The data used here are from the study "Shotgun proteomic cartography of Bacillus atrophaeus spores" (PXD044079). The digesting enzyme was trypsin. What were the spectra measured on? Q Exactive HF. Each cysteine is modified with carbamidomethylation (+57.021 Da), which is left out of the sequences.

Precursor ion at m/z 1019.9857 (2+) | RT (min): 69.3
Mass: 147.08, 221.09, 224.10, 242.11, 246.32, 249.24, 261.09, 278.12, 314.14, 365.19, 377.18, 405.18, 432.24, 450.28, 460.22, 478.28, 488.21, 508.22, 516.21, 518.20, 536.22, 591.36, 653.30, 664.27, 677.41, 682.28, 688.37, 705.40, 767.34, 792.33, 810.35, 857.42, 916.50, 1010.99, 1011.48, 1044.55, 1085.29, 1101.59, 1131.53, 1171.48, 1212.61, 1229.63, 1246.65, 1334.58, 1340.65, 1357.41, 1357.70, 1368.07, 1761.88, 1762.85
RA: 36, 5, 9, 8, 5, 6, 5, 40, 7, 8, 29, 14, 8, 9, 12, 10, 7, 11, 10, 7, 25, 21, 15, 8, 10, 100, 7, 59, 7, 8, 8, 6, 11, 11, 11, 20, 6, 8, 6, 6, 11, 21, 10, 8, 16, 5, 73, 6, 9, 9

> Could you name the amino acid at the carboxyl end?
Glutamine, Q.

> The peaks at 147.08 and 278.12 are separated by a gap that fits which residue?
The peaks are 131.04 apart, matching methionine (M) with residue mass 131.04.

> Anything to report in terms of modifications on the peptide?
No modifications to list.

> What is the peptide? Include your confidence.
ILNHLNPNQGQQPSGYMQ
Confidence: fairly confident, 90%

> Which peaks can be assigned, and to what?
y1 at 147.08, y2 at 278.12, y6 at 682.28, y12 at 1334.58, b4 at 478.28, b5 at 591.36, b6 at 705.40, b8 at 916.50, b9 at 1044.55, b11 at 1229.63, b12 at 1357.70, b16 at 1761.88, y2-NH3 at 261.09, y6-H2O at 664.27, y7-H2O at 792.33, b6-NH3 at 688.37, b11-NH3 at 1212.61, a4 at 450.28, a6 at 677.41, p-H2O++ at 1010.99, p-NH3++ at 1011.48, GY internal at 221.09, PSG-H2O internal at 224.10, PSG internal at 242.11, QGQ internal at 314.14, LNH internal at 365.19, PSGY internal at 405.18, PSGYM internal at 536.22, PNQGQQ internal at 653.30